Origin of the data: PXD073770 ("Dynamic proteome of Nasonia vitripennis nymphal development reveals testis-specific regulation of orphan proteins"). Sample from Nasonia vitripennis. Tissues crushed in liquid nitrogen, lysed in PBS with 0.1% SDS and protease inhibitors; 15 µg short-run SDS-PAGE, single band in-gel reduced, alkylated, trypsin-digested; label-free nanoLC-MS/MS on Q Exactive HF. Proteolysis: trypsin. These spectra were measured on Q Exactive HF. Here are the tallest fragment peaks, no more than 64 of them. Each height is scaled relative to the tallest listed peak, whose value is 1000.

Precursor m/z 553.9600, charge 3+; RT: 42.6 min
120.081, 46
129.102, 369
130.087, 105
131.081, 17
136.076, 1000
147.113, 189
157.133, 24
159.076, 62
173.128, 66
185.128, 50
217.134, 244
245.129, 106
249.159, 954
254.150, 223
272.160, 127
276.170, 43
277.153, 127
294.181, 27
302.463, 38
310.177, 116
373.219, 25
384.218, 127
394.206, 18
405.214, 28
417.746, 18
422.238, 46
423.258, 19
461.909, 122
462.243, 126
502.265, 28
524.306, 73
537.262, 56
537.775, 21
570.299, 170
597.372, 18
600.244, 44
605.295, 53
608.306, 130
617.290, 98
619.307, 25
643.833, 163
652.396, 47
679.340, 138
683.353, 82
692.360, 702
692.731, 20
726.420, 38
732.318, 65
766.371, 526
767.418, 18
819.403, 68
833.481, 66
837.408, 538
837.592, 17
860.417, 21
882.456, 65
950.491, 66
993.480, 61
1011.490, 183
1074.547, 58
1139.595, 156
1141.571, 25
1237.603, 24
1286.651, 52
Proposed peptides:
- YLPFKEDDKTLYK	0.99
Backbone bonds with an ion: 11 of 12
Neutral mass: 1658.858 Da
Labelled peaks: 147.113 y1 +K, 310.177 y2 +Y, 423.258 y3 +L, 524.306 y4 +T, 652.396 y5 +K, 767.418 y6 +D, 384.218 y6++, 882.456 y7 +D, 1011.490 y8 +E, 1139.595 y9 +K, 570.299 y9++, 1286.651 y10 +F, 643.833 y10++, 692.360 y11++ +P, 461.909 y11+++, 277.153 b2 +YL, 1237.603 b10, 619.307 b10++, 129.102 y1-H2O, 130.087 y1-NH3, 993.480 y8-H2O, 683.353 y11-H2O++, 249.159 a2, 217.134 int PF-CO, 245.129 int PF, 276.170 int FK, 373.219 int PFK, 405.214 int FKE, 502.265 int PFKE, 617.290 int PFKED, 732.318 int PFKEDD, 120.081 imm. F, 136.076 imm. Y, 462.243 y11+++ 13C
Likely co-fragmented peptide: ASIASAADQFK, 2+, precursor 554.79. Ions: 159.076 b2, 272.160 b3, 294.181 y2, 422.238 y3, 537.262 y4, 608.306 y5, 679.340 y6, 766.371 y7, 837.408 y8, 950.491 y9